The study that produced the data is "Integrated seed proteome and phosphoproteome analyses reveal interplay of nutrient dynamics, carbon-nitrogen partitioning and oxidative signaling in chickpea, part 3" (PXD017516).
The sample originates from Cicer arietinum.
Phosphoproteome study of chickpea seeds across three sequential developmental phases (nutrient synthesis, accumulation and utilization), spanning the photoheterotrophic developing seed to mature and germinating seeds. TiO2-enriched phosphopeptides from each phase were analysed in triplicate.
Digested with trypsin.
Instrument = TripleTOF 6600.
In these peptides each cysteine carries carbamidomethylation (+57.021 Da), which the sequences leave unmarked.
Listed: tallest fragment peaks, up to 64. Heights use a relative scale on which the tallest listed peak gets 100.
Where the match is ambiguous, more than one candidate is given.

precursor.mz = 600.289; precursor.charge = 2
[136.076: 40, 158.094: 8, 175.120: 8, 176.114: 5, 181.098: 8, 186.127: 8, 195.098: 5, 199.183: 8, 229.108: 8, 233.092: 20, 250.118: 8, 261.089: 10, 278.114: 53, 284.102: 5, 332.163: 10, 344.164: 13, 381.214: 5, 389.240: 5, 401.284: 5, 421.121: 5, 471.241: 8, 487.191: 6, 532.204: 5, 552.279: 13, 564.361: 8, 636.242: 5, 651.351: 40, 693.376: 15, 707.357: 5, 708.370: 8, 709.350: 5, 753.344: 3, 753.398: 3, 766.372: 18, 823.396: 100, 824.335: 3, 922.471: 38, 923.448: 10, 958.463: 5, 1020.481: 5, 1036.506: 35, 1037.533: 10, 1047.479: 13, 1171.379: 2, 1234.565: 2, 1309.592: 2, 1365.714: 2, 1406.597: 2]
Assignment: YNVGDVEFTR
Match confidence: 0.99
Close rivals: none in contention
Elemental formula: C53H78N14O18
Share of listed intensity explained: 62%
From protein: Alpha-L-fucosidase 2 (LOC101504366, A0A1S2Y198)
Protein positions: 161-170
Species: Cicer arietinum
Residues whose order the peaks leave open: E7-T9
Ions assigned: {"y1": 175.12, "y4": 552.28, "y5": 651.35, "y6": 766.37, "y7": 823.40, "y8": 922.47, "y9": 1036.51, "b2": 278.11, "y1-NH3": 158.09, "b2-NH3": 261.09, "b5-NH3": 532.20, "a2": 250.12, "imm(Y)": 136.08}